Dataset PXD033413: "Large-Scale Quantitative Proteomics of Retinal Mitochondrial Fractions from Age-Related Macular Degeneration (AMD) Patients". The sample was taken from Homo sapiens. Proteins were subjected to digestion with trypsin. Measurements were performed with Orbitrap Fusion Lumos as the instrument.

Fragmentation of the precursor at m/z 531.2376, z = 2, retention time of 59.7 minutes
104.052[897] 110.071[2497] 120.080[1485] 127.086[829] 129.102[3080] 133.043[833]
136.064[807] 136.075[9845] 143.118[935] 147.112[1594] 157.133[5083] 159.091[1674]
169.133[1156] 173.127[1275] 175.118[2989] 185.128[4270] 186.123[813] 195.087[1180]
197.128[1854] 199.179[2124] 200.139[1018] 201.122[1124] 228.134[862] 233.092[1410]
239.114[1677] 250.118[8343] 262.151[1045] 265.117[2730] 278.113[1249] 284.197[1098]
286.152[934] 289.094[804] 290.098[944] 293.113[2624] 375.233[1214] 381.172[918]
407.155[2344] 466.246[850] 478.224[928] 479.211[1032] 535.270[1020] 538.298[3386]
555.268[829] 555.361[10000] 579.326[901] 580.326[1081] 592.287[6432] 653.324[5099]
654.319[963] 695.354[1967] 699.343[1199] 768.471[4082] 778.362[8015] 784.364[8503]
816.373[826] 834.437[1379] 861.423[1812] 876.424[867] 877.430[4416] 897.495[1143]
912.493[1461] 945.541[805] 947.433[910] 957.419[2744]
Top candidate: NYMDYLSR
Match confidence: near certain, 99%
Modifications: none
Formula: C46H68N12O15S
Theoretical neutral mass: 1060.4648 Da
Mass error: -3.9 ppm
Share of listed intensity explained: 30%
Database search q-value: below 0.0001
From protein: Exocyst complex component 1 (EXOC1, Q9NV70)
Observed mass: 1060.461 Da
Order taken from the database: none
Labelled peaks:
- y1, 175.118
- y2, 262.151
- y3, 375.233
- y4, 538.298
- y5, 653.324
- y6, 784.364
- y7, 947.433
- b2, 278.113
- a2, 250.118
- int DYLS, 479.211
- imm. M, 104.052
- imm. Y, 136.075